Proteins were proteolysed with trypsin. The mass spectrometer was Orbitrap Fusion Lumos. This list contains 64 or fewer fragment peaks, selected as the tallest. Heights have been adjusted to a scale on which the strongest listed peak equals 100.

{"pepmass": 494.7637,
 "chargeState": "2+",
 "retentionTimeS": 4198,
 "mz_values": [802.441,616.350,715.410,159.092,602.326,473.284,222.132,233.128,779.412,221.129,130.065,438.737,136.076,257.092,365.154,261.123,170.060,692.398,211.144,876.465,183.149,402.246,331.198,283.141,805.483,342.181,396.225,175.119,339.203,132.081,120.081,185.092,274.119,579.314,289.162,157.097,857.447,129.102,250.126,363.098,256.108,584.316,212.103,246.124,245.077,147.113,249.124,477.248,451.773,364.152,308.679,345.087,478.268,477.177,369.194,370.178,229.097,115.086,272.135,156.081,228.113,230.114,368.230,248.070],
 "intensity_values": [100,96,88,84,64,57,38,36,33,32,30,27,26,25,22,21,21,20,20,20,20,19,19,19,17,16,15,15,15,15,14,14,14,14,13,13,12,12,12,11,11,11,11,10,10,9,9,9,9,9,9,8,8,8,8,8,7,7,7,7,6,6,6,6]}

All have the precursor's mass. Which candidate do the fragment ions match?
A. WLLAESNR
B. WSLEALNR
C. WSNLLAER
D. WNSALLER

Candidate B. Matched fragment ions of the b and y series: 3 for A, 8 for B, 4 for C and 2 for D.

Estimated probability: 0.99
Labelled peaks:
W immonium	159.09
y1	175.12
a2	246.12
b2-H2O	256.11
y2-NH3	272.14
b2	274.12
y2	289.16
b3-H2O	369.19
y3	402.25
y4	473.28
y5-H2O	584.32
y5	602.33
y6	715.41
y7	802.44